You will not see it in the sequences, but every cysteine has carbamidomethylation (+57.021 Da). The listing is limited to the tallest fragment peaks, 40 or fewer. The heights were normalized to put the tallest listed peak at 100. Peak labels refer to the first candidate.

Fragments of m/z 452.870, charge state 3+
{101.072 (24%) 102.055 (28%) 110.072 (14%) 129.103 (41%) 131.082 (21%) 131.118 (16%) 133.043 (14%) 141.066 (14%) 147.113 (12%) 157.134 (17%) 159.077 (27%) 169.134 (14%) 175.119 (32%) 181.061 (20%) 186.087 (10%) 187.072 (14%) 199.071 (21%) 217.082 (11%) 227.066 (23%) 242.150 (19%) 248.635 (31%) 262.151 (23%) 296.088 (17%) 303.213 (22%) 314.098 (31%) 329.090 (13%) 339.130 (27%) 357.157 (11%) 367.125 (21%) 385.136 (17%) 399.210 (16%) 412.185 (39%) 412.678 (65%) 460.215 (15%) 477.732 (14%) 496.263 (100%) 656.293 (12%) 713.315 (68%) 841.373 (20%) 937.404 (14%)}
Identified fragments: y4 496.26, y6 713.32, y7-NH3(2+) 412.68, y7-H2O(2+) 412.19, y1 175.12, b3-H2O 314.10, y4(2+) 248.64, a1 102.06, int SA 159.08, immonium Q 101.07, y2 262.15, b2-H2O 227.07, int SA-CO 131.08, y7 841.37, int LQ 242.15, b4-H2O 385.14, y3 399.21, int SA-H2O 141.07, y8(2+) 477.73, immonium C(cam) 133.04, immonium H 110.07, y5 656.29, a2 217.08, y6(2+) 357.16, int QG 186.09
Candidate sequences:
1. EDSALQGCPHSR (confidence 99%)
Elemental formula: C53H85N19O21S | Share of listed intensity explained: 71% | Taxon: Myxococcus xanthus | Measured neutral mass: 1355.588 Da

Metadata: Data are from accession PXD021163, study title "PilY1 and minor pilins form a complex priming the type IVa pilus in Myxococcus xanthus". Species: Myxococcus xanthus DK 1622. Experimental condition: strain: DK1622 derivative. The sample was digested using trypsin. For these measurements the instrument was Q Exactive.